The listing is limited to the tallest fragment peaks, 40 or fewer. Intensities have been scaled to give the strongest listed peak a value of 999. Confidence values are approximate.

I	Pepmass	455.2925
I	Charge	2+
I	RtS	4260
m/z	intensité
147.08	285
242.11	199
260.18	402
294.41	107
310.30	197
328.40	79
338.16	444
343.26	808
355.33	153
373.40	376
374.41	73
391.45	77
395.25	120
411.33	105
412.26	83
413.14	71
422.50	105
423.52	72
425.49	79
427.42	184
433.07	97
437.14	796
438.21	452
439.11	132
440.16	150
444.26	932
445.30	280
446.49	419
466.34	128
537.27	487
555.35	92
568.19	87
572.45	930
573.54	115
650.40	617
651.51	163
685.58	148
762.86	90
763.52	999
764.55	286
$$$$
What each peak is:
147.08  y1+
260.18  y2+
373.40  y3+
444.26  y4+
572.45  y5+
685.58  y6+
343.26  y6++
338.16  b3+
466.34  b4+
537.27  b5+
650.40  b6+
763.52  b7+
242.11  y2-H2O+
355.33  y3-H2O+
555.35  y5-NH3+
310.30  a3+
446.49  p-H2O++
374.41  y3+ 13C
445.30  y4+ 13C
573.54  y5+ 13C
651.51  b6+ 13C
764.55  b7+ 13C
Rank 1: (-17.03)-QIIQAIIK
Reliability: firm
PTMs: cyclisation to pyroglutamate on the N-terminus
Chemical formula: C43H76N10O11
Matched intensity: 75%
Backbone bonds with an ion: 6 of 7
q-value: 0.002
Measured neutral mass: 908.570 Da
Residues the ladder does not order: Q1-I2

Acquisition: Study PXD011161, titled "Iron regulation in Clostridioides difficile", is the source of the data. Sample species: Clostridioides difficile 050-P50-2011. Recorded for this sample: material: cells (cytoplasmic proteome); genotype: wild type; treatment: high iron; dose: 15 µM iron; time: exponential growth phase; medium: Clostridium difficile minimal medium (CDMM). The protein sample was treated with trypsin for digestion. Spectra were recorded on LTQ Orbitrap Elite using CID fragmentation. Fragment tolerance: 0.5 m/z.